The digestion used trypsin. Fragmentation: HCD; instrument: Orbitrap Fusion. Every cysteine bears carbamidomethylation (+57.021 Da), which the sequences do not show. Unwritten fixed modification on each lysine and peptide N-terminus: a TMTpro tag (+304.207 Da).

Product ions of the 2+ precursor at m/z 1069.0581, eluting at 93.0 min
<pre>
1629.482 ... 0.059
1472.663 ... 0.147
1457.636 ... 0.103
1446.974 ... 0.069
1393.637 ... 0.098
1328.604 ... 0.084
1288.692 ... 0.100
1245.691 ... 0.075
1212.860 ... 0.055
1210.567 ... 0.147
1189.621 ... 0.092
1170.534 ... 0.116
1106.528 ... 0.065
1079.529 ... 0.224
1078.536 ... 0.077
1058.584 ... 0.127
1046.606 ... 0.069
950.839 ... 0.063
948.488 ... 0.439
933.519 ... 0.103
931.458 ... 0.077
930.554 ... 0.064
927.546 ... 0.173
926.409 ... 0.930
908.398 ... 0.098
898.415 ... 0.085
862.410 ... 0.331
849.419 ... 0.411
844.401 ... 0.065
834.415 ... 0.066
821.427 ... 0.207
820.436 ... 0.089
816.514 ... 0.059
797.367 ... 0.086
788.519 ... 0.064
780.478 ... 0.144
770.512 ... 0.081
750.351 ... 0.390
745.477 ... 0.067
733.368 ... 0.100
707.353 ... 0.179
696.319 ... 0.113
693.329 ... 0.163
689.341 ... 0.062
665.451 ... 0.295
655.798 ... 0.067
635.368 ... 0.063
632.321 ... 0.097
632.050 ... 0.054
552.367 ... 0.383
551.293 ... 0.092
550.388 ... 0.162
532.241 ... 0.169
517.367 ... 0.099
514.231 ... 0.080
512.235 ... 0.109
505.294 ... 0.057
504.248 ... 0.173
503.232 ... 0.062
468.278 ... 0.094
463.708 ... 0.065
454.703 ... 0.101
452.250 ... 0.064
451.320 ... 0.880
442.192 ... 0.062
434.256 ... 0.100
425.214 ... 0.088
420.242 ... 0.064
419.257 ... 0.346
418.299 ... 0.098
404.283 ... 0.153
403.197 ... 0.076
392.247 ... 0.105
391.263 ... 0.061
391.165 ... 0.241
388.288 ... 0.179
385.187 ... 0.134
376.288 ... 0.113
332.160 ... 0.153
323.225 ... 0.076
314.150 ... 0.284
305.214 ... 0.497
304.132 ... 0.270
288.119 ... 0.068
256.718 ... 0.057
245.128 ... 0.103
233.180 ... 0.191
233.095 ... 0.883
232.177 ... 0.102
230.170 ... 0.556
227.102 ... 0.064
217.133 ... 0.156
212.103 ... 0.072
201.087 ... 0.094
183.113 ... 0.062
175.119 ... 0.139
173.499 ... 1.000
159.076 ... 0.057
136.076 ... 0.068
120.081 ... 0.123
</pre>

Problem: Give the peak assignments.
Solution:
y1 +K	451.320
y2 +T	552.367
y3 +I	665.451
y4 +D	780.478
y5 +F	927.546
y6 +M	1058.584
y7 +M	1189.621
y8 +V	1288.692
b1 +N	419.257
b3 +CN	693.329
b4 +G	750.351
b5 +V	849.419
b6 +V	948.488
b7 +M	1079.529
b8 +M	1210.567
b10 +FD	1472.663
b6-17	931.458
a1	391.263
a2	551.293
a5	821.427
imm F	120.081
cleaved tag	305.214

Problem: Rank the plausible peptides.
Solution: NCNGVVMMFDITK
Certainty: 99%

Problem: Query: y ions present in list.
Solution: y1, y2, y3, y4, y5, y6, y7 and y8.

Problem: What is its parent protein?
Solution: Rab-like protein 6 (Rabl6, A6JT87), residues 139 to 151.